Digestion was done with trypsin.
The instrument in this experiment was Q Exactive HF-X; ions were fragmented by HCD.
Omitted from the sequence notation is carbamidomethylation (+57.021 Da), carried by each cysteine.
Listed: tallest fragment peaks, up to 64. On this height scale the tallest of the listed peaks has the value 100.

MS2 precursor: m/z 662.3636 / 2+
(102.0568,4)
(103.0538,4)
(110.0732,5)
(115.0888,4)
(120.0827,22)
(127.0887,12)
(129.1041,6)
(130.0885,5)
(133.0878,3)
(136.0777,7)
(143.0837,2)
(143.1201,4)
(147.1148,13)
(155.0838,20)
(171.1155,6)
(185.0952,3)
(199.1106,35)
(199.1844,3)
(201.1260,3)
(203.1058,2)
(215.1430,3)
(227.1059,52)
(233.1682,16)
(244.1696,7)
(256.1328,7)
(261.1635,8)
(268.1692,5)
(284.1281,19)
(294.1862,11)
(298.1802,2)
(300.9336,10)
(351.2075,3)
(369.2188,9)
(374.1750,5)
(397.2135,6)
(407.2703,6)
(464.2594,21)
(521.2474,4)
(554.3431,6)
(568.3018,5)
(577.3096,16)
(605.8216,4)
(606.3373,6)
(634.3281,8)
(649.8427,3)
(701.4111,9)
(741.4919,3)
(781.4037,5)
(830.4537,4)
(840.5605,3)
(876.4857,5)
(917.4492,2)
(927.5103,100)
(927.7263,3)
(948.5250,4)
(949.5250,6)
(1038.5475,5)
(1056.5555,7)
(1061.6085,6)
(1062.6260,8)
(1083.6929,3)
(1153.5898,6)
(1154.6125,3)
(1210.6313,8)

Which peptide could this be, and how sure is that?
LGPEPEFFLFK
Reliability: 99%
Runners-up: none close

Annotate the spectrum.
imm(E)	102.0568
imm(F)	120.0827
internal GP-CO	127.0887
y1-H2O	129.1041
y1-NH3	130.0885
a2	143.1201
y1	147.1148
internal GP	155.0838
b2	171.1155
internal PE-CO	199.1106
internal PE	227.1059
internal FL-CO	233.1682
internal FL	261.1635
b3	268.1692
internal GPE	284.1281
y2	294.1862
y5^2	351.2075
a4	369.2188
internal PEF	374.1750
b4	397.2135
y3	407.2703
y7^2	464.2594
internal PEFF	521.2474
y4	554.3431
y9-H2O^2	568.3018
y9^2	577.3096
y10^2	605.8216
internal PEFFL	634.3281
y5	701.4111
internal PEFFLF	781.4037
y6	830.4537
b8	917.4492
y7	927.5103
y8-H2O	1038.5475
y8	1056.5555
y10	1210.6313

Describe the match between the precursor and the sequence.
The calculated m/z is 662.3528, so the error is +16.3 ppm.

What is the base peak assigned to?
You are looking at y7 at m/z 927.5103, which corresponds to the last 7 residues (PEFFLFK), charge 1+.

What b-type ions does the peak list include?
b2, b3, b4 and b8.

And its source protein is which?
Glutamine synthetase (glnA, A0AAW8RGU0, Carnobacterium divergens), residues 129 to 139; it is shared, with other genes numbering 2.